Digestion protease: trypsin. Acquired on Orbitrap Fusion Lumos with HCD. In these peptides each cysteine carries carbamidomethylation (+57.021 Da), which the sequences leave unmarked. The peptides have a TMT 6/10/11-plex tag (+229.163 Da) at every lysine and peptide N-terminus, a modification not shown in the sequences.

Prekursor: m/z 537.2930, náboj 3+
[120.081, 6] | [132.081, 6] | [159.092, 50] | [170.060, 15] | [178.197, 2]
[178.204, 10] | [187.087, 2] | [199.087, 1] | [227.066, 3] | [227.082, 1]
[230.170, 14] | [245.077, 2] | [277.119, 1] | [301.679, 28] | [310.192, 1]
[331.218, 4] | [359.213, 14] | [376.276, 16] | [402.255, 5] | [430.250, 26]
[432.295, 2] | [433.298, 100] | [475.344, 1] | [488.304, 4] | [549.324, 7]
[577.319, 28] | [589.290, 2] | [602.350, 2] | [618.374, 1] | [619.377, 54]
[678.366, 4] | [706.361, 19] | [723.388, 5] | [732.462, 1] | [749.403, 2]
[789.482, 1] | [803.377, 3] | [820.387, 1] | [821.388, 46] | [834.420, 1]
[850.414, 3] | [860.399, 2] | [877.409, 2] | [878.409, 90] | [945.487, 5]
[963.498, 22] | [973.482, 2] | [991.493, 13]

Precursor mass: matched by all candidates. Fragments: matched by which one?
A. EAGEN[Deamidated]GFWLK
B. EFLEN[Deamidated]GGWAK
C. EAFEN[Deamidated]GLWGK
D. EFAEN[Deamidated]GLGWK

EAFEN[Deamidated]GLWGK, option C. Tally of matched b and y ions: 3 for A, 4 for B, 13 for C and 11 for D.

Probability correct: 99%
Explained peaks: 433.30 y2+; 878.41 b6+; 619.38 y3+; 159.09 Imm-W; 821.39 b5+; 577.32 b3+; 301.68 y3-NH3++; 430.25 b2+; 963.50 a7+; 706.36 b4+; 376.28 y1+; 230.17 cleaved tag; 359.21 b1+; 991.49 b7+; 549.32 a3+; 120.08 Imm-F; 402.26 a2+; 678.37 a4+; 331.22 a1+; 850.41 a6+; 227.07 internal EN[Deamidated]-H2O; 803.38 b5-H2O+; 860.40 b6-H2O+; 602.35 y3-NH3+; 973.48 b7-H2O+; 245.08 internal EN[Deamidated]; 310.19 y3++; 789.48 y5+; 277.12 internal FE; 732.46 y4+